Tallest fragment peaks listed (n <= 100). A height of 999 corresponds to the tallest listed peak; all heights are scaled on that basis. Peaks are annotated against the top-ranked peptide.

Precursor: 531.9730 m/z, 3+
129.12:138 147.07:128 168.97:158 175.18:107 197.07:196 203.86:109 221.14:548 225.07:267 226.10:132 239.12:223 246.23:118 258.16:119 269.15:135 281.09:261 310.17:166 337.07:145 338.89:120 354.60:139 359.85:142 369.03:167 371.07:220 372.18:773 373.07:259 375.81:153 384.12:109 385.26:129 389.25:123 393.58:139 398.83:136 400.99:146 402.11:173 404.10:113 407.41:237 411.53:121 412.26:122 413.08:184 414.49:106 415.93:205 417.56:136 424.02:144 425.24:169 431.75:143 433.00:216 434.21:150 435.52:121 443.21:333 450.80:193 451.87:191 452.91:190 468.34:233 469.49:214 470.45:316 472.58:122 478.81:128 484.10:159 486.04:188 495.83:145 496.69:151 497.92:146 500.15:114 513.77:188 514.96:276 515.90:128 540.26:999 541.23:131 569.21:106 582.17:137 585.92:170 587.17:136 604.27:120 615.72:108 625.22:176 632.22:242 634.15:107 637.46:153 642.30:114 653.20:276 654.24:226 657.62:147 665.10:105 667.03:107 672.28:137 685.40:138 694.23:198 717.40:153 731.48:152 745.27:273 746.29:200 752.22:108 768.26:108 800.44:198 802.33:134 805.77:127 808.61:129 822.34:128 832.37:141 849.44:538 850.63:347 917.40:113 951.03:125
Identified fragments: 147.07 [y1+], 372.18 [y3+], 443.21 [y4+], 540.26 [y5+], 849.44 [y8+], 404.10 [b3+], 632.22 [b5+], 745.27 [b6+], 425.24 [y8++ or y4-H2O+], 373.07 [y3+ isotope], 541.23 [y5+ isotope], 850.63 [y8+ isotope]
Proposed sequence: M[Oxidation]KQEVLPVLPAPQK
Match confidence: 0.99
Modified residues: oxidation on M1
Formula: C72H124N18O20S
Precursor mass error: +0.7 ppm
Matched intensity: 23%
Order taken from the database: M1-Q3, E4-V5, P7-L9, P12-Q13

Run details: The study's record names Rattus norvegicus and Mus musculus. Low-resolution MS/MS; allow 0.5 m/z on fragment masses.